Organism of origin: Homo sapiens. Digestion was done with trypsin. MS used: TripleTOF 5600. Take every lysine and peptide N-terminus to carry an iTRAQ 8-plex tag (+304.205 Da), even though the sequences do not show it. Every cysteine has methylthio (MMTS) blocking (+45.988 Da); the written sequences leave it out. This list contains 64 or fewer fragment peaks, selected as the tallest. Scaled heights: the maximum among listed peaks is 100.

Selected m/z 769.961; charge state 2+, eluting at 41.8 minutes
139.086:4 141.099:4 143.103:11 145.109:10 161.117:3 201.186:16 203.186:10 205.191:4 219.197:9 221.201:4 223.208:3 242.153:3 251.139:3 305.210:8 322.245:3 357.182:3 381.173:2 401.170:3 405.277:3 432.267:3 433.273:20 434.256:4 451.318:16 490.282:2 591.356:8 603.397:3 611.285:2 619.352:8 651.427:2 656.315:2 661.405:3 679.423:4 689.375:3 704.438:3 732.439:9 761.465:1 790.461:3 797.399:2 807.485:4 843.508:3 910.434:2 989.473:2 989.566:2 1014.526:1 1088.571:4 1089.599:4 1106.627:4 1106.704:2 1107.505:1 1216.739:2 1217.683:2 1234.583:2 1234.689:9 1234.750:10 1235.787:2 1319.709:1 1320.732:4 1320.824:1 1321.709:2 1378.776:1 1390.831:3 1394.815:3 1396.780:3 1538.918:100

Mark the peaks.
405.277,a1+
433.273,b1+
451.318,y1+
591.356,a2+
619.352,b2+
679.423,y3+
704.438,a3+
732.439,b3+
790.461,y4-NH3+
807.485,y4+
1538.918,prec+

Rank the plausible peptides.
QWLQEVK, fairly confident, 90%

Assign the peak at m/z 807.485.
The peak at m/z 807.485 is assigned to y4+, which represents the last 4 residues (QEVK), charge 1+.

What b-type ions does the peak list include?
b1, b2 and b3.

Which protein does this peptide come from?
Aspartate aminotransferase, mitochondrial (GOT2, P00505), residues 339 to 345.

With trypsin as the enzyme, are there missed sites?
There are none.